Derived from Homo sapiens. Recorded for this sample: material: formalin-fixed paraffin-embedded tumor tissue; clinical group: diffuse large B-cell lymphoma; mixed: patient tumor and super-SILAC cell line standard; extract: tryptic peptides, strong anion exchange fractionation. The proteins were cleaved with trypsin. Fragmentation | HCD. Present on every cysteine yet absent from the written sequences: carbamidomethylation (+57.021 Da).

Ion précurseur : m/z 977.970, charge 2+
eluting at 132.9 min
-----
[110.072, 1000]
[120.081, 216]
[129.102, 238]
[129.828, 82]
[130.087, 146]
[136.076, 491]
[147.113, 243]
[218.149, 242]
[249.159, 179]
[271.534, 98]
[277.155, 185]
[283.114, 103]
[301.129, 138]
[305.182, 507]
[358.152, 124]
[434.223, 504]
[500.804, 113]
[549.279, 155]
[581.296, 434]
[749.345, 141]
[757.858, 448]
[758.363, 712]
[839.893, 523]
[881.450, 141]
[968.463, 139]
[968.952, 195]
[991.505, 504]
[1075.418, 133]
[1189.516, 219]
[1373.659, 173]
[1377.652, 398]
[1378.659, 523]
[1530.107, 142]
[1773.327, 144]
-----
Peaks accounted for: 110.072 = Imm-H, 758.363 = y14(2+) M+1, 1378.659 = y13 M+1, 305.182 = y3, 434.223 = y4, 991.505 = y9, 136.076 = Imm-Y, 757.858 = y14(2+), 581.296 = y5, 1377.652 = y13, 147.113 = y1, 218.149 = y2, 129.102 = y1-H2O, 1189.516 = b10, 120.081 = Imm-F, 968.952 = parent-NH3(2+), 277.155 = b2, 249.159 = a2, 1373.659 = b12, 130.087 = y1-NH3, 749.345 = y14-NH3(2+), 968.463 = parent-H2O(2+), 301.129 = internal YH, 358.152 = internal YHG
ID: YLYHGNTNPELAFESAK selected as M+1
Reliability: medium
Competing matches: YLYHGN[Deamidated]TNPELAFESAK (very low)
Protein match: Nuclear pore complex protein Nup205 (NUP205, Q92621)
Taxon: Homo sapiens
Observed mass: 1953.925 Da (M+1 peak)